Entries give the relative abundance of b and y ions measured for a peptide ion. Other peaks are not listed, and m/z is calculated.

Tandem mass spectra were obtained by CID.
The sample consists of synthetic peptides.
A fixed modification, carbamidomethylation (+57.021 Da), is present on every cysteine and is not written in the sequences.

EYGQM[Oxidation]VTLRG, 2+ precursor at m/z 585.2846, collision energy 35
m/z 232.140; intensity 120; label y2
m/z 293.113; intensity 100; label b2
m/z 345.224; intensity 200; label y3
m/z 346.692; intensity 60; label y6++
m/z 350.135; intensity 40; label b3
m/z 410.721; intensity 20; label y7++
m/z 439.232; intensity 30; label y8++
m/z 446.272; intensity 600; label y4
m/z 478.193; intensity 60; label b4
m/z 545.341; intensity 340; label y5
m/z 547.769; intensity 1000; label b9++
m/z 625.229; intensity 100; label b5
m/z 692.376; intensity 180; label y6
m/z 724.297; intensity 240; label b6
m/z 825.345; intensity 120; label b7
m/z 938.429; intensity 100; label b8

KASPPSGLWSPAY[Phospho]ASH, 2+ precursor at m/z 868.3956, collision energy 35
m/z 287.171; intensity 40; label b3
m/z 314.146; intensity 20; label y3
m/z 481.277; intensity 10; label b5
m/z 556.234; intensity 10; label y9++
m/z 557.176; intensity 60; label y4
m/z 568.309; intensity 20; label b6
m/z 590.311; intensity 20; label b12++
m/z 625.330; intensity 40; label b7
m/z 628.213; intensity 20; label y5
m/z 676.787; intensity 20; label y12++
m/z 711.826; intensity 10; label b13++
m/z 725.265; intensity 1000; label y6
m/z 738.414; intensity 140; label b8
m/z 747.345; intensity 30; label b14++
m/z 768.830; intensity 180; label y14++
m/z 790.861; intensity 30; label b15++
m/z 804.348; intensity 60; label y15++
m/z 812.297; intensity 290; label y7
m/z 924.494; intensity 230; label b9
m/z 998.377; intensity 180; label y8
m/z 1011.526; intensity 190; label b10
m/z 1111.461; intensity 20; label y9
m/z 1168.482; intensity 50; label y10
m/z 1179.616; intensity 40; label b12
m/z 1255.514; intensity 30; label y11
m/z 1352.567; intensity 70; label y12
m/z 1422.645; intensity 70; label b13
m/z 1449.620; intensity 290; label y13
m/z 1493.682; intensity 80; label b14
m/z 1536.652; intensity 10; label y14
m/z 1580.714; intensity 130; label b15
m/z 1607.689; intensity 20; label y15

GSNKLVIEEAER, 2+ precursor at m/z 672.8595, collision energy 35
m/z 259.104; intensity 20; label b3
m/z 300.179; intensity 20; label b6++
m/z 304.162; intensity 80; label y2
m/z 356.721; intensity 180; label b7++
m/z 375.199; intensity 100; label y3
m/z 387.199; intensity 170; label b4
m/z 479.764; intensity 20; label y8++
m/z 485.764; intensity 210; label b9++
m/z 500.283; intensity 300; label b5
m/z 504.241; intensity 200; label y4
m/z 521.282; intensity 30; label b10++
m/z 585.804; intensity 90; label b11++
m/z 599.351; intensity 570; label b6
m/z 600.833; intensity 450; label y10++
m/z 633.284; intensity 630; label y5
m/z 644.349; intensity 140; label y11++
m/z 712.435; intensity 350; label b7
m/z 746.368; intensity 1000; label y6
m/z 841.478; intensity 130; label b8
m/z 845.436; intensity 820; label y7
m/z 958.520; intensity 570; label y8
m/z 970.520; intensity 100; label b9
m/z 1041.557; intensity 70; label b10
m/z 1170.600; intensity 60; label b11

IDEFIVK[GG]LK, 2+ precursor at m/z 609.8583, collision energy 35
m/z 229.118; intensity 140; label b2
m/z 260.197; intensity 90; label y2
m/z 358.161; intensity 140; label b3
m/z 495.803; intensity 130; label y7++
m/z 502.335; intensity 540; label y3
m/z 505.229; intensity 380; label b4
m/z 553.316; intensity 310; label y8++
m/z 601.403; intensity 1000; label y4
m/z 618.313; intensity 40; label b5
m/z 714.487; intensity 470; label y5
m/z 717.382; intensity 140; label b6
m/z 861.556; intensity 290; label y6
m/z 959.520; intensity 110; label b7
m/z 990.598; intensity 230; label y7
m/z 1072.604; intensity 150; label b8
m/z 1105.625; intensity 70; label y8

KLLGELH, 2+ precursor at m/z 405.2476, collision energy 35
m/z 156.077; intensity 410; label y1
m/z 242.186; intensity 130; label b2
m/z 269.161; intensity 410; label y2
m/z 284.658; intensity 50; label y5++
m/z 327.713; intensity 70; label b6++
m/z 341.200; intensity 10; label y6++
m/z 355.270; intensity 80; label b3
m/z 398.203; intensity 20; label y3
m/z 455.225; intensity 300; label y4
m/z 541.334; intensity 300; label b5
m/z 568.309; intensity 1000; label y5
m/z 654.419; intensity 360; label b6
m/z 681.393; intensity 870; label y6

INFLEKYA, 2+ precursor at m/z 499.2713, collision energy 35
m/z 228.134; intensity 430; label b2
m/z 253.118; intensity 150; label y2
m/z 255.632; intensity 40; label y4++
m/z 312.174; intensity 30; label y5++
m/z 373.216; intensity 30; label b6++
m/z 375.203; intensity 340; label b3
m/z 381.213; intensity 180; label y3
m/z 385.708; intensity 160; label y6++
m/z 442.729; intensity 130; label y7++
m/z 454.747; intensity 520; label b7++
m/z 488.287; intensity 210; label b4
m/z 510.256; intensity 290; label y4
m/z 617.329; intensity 140; label b5
m/z 623.340; intensity 470; label y5
m/z 745.424; intensity 150; label b6
m/z 770.408; intensity 1000; label y6
m/z 884.451; intensity 130; label y7
m/z 908.488; intensity 140; label b7

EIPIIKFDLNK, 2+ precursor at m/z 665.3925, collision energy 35
m/z 243.134; intensity 20; label b2
m/z 261.156; intensity 40; label y2
m/z 374.240; intensity 30; label y3
m/z 453.271; intensity 10; label b4
m/z 489.267; intensity 10; label y4
m/z 535.318; intensity 60; label b9++
m/z 544.329; intensity 1000; label y9++
m/z 566.355; intensity 20; label b5
m/z 592.340; intensity 20; label b10++
m/z 600.871; intensity 20; label y10++
m/z 636.335; intensity 80; label y5
m/z 764.430; intensity 50; label y6
m/z 877.514; intensity 50; label y7
m/z 956.545; intensity 20; label b8
m/z 1069.629; intensity 30; label b9
m/z 1087.651; intensity 110; label y9

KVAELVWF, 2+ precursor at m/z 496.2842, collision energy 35
m/z 166.086; intensity 210; label y1
m/z 299.208; intensity 30; label b3
m/z 352.166; intensity 780; label y2
m/z 413.745; intensity 180; label b7++
m/z 428.250; intensity 130; label b4
m/z 451.234; intensity 180; label y3
m/z 541.334; intensity 240; label b5
m/z 564.318; intensity 100; label y4
m/z 640.403; intensity 1000; label b6
m/z 693.361; intensity 30; label y5
m/z 764.398; intensity 20; label y6
m/z 826.482; intensity 660; label b7

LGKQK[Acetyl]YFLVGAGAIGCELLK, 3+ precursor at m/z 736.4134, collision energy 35
m/z 260.197; intensity 50; label y2
m/z 299.208; intensity 20; label b3
m/z 360.191; intensity 20; label y6++
m/z 373.281; intensity 30; label y3
m/z 416.733; intensity 30; label y7++
m/z 427.266; intensity 30; label b4
m/z 454.255; intensity 10; label b7++
m/z 502.324; intensity 50; label y4
m/z 510.797; intensity 30; label b8++
m/z 516.281; intensity 40; label y10++
m/z 544.792; intensity 50; label y11++
m/z 560.332; intensity 180; label b9++
m/z 588.842; intensity 90; label b10++
m/z 594.326; intensity 90; label y12++
m/z 597.372; intensity 50; label b5
m/z 624.361; intensity 190; label b11++
m/z 650.868; intensity 40; label y13++
m/z 652.872; intensity 190; label b12++
m/z 662.354; intensity 220; label y5
m/z 688.390; intensity 500; label b13++
m/z 719.376; intensity 1000; label y6
m/z 724.403; intensity 100; label y14++
m/z 744.932; intensity 30; label b14++
m/z 760.435; intensity 70; label b6
m/z 773.443; intensity 150; label b15++
m/z 805.934; intensity 30; label y15++
m/z 832.460; intensity 360; label y7
m/z 853.458; intensity 90; label b16++
m/z 903.497; intensity 170; label y8
m/z 907.504; intensity 110; label b7
m/z 917.980; intensity 60; label b17++
m/z 955.016; intensity 60; label y17++
m/z 960.518; intensity 420; label y9
m/z 974.522; intensity 170; label b18++
m/z 1019.064; intensity 20; label y18++
m/z 1020.588; intensity 80; label b8
m/z 1031.555; intensity 610; label y10
m/z 1047.574; intensity 20; label y19++
m/z 1088.577; intensity 180; label y11
m/z 1119.656; intensity 70; label b9
m/z 1176.678; intensity 30; label b10
m/z 1187.645; intensity 30; label y12
m/z 1247.715; intensity 10; label b11

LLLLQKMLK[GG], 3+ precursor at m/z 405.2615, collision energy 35
m/z 187.624; intensity 10; label y2++
m/z 227.175; intensity 270; label b2
m/z 253.144; intensity 20; label y3++
m/z 261.156; intensity 210; label y1
m/z 317.191; intensity 20; label y4++
m/z 340.259; intensity 50; label b3
m/z 355.252; intensity 40; label b6++
m/z 374.240; intensity 110; label y2
m/z 381.221; intensity 60; label y5++
m/z 420.772; intensity 30; label b7++
m/z 437.763; intensity 190; label y6++
m/z 453.344; intensity 30; label b4
m/z 477.314; intensity 40; label b8++
m/z 494.305; intensity 1000; label y7++
m/z 505.280; intensity 20; label y3
m/z 550.847; intensity 200; label y8++
m/z 581.402; intensity 10; label b5
m/z 633.375; intensity 20; label y4
m/z 761.434; intensity 40; label y5

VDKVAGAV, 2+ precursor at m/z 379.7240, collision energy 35
m/z 118.086; intensity 230; label y1
m/z 189.123; intensity 80; label y2
m/z 215.103; intensity 470; label b2
m/z 246.145; intensity 140; label y3
m/z 272.676; intensity 10; label y6++
m/z 317.182; intensity 130; label y4
m/z 321.184; intensity 130; label b7++
m/z 330.190; intensity 80; label y7++
m/z 343.198; intensity 70; label b3
m/z 416.250; intensity 70; label y5
m/z 442.266; intensity 130; label b4
m/z 513.303; intensity 320; label b5
m/z 544.345; intensity 1000; label y6
m/z 570.325; intensity 120; label b6
m/z 641.362; intensity 930; label b7
m/z 659.372; intensity 630; label y7

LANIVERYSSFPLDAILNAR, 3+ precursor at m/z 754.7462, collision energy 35
m/z 246.156; intensity 20; label y2
m/z 299.171; intensity 30; label b3
m/z 360.199; intensity 230; label y3
m/z 412.255; intensity 40; label b4
m/z 473.283; intensity 500; label y4
m/z 491.788; intensity 730; label y9++
m/z 511.324; intensity 40; label b5
m/z 523.785; intensity 30; label b9++
m/z 565.322; intensity 200; label y10++
m/z 567.301; intensity 60; label b10++
m/z 586.367; intensity 280; label y5
m/z 608.838; intensity 20; label y11++
m/z 640.366; intensity 20; label b6
m/z 640.835; intensity 280; label b11++
m/z 657.404; intensity 240; label y6
m/z 689.362; intensity 120; label b12++
m/z 733.886; intensity 20; label y13++
m/z 745.904; intensity 70; label b13++
m/z 772.431; intensity 370; label y7
m/z 796.468; intensity 50; label b7
m/z 803.417; intensity 160; label b14++
m/z 811.936; intensity 20; label y14++
m/z 838.936; intensity 270; label b15++
m/z 876.457; intensity 160; label y15++
m/z 885.515; intensity 160; label y8
m/z 895.478; intensity 240; label b16++
m/z 925.992; intensity 370; label y16++
m/z 952.020; intensity 170; label b17++
m/z 959.531; intensity 50; label b8
m/z 982.568; intensity 1000; label y9
m/z 1009.041; intensity 50; label b18++
m/z 1039.555; intensity 170; label y18++
m/z 1044.560; intensity 40; label b19++
m/z 1046.563; intensity 70; label b9
m/z 1129.636; intensity 40; label y10
m/z 1133.595; intensity 130; label b10
m/z 1216.668; intensity 40; label y11
m/z 1280.663; intensity 440; label b11

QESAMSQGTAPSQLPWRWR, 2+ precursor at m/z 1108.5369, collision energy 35
m/z 361.198; intensity 20; label y2
m/z 517.299; intensity 60; label y3
m/z 613.333; intensity 20; label y9++
m/z 648.852; intensity 30; label y10++
m/z 699.375; intensity 20; label y11++
m/z 727.886; intensity 40; label y12++
m/z 791.916; intensity 30; label y13++
m/z 800.431; intensity 70; label y5
m/z 819.330; intensity 20; label b8
m/z 835.432; intensity 70; label y14++
m/z 900.952; intensity 40; label y15++
m/z 913.516; intensity 40; label y6
m/z 936.470; intensity 80; label y16++
m/z 979.986; intensity 1000; label y17++
m/z 991.415; intensity 30; label b10
m/z 1021.481; intensity 80; label b18++
m/z 1041.574; intensity 40; label y7
m/z 1044.508; intensity 190; label y18++
m/z 1088.468; intensity 10; label b11
m/z 1225.659; intensity 90; label y9
m/z 1296.696; intensity 40; label y10
m/z 1397.744; intensity 10; label y11
m/z 1416.642; intensity 20; label b14
m/z 1454.765; intensity 10; label y12
m/z 1855.876; intensity 20; label b17